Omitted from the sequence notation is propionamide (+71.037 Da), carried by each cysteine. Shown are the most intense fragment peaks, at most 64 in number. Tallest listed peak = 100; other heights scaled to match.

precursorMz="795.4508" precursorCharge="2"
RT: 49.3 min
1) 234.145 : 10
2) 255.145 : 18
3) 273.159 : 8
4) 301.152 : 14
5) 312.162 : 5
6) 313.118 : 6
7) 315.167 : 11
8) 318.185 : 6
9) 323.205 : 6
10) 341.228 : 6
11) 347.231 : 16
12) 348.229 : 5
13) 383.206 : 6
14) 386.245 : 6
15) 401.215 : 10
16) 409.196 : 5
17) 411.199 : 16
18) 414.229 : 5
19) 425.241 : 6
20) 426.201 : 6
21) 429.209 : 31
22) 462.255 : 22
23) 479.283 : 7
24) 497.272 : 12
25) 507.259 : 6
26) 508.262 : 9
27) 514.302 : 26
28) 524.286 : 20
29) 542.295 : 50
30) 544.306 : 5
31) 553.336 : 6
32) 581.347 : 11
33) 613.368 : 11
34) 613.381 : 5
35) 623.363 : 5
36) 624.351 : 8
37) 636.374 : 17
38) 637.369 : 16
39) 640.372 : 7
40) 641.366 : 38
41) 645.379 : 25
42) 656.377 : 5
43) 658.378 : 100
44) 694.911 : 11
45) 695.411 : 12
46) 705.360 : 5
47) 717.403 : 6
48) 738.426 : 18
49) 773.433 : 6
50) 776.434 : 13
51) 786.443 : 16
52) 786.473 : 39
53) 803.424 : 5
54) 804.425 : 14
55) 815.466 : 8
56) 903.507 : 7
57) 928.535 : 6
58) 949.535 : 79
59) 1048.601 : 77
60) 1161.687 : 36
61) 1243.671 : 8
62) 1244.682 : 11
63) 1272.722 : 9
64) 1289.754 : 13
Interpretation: GGSVQIVYKPVDLSK, confident
Formula: C72H120N18O22
Matched intensity: 79%
Taxon: Homo sapiens
Neutral mass: 1588.887 Da
Fragment assignments: {"234.145": "y2", "301.152": "b4", "315.167": "int SVQ", "347.231": "y3", "401.215": "a5", "411.199": "b5-H2O", "425.241": "int PVDL", "429.209": "b5", "462.255": "y4", "514.302": "a6", "524.286": "b6-H2O", "542.295": "b6", "581.347": "y10(2+)", "613.368": "a7", "636.374": "y11-H2O(2+)", "640.372": "y6-H2O", "641.366": "b7", "645.379": "y11(2+)", "658.378": "y6", "694.911": "y12(2+)", "695.411": "y12(2+)+i", "738.426": "y13(2+)", "776.434": "a8", "786.443": "prec-H2O(2+)", "786.473": "y7", "804.425": "b8", "949.535": "y8", "1048.601": "y9", "1161.687": "y10", "1243.671": "b12", "1244.682": "b12+i", "1272.722": "y11-NH3", "1289.754": "y11"}

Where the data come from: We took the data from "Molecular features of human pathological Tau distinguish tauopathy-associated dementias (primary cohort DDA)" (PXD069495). organism=Homo sapiens. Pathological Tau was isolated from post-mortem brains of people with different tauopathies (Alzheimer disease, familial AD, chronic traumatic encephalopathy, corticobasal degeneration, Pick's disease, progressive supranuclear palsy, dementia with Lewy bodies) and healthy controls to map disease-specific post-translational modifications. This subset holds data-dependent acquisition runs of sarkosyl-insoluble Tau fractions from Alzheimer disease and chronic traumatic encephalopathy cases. Recorded for this sample: material: cerebral cortex; clinical group: chronic traumatic encephalopathy; extract: sarkosyl-insoluble fraction. Protease for the digest: trypsin. Acquisition was done on timsTOF Pro.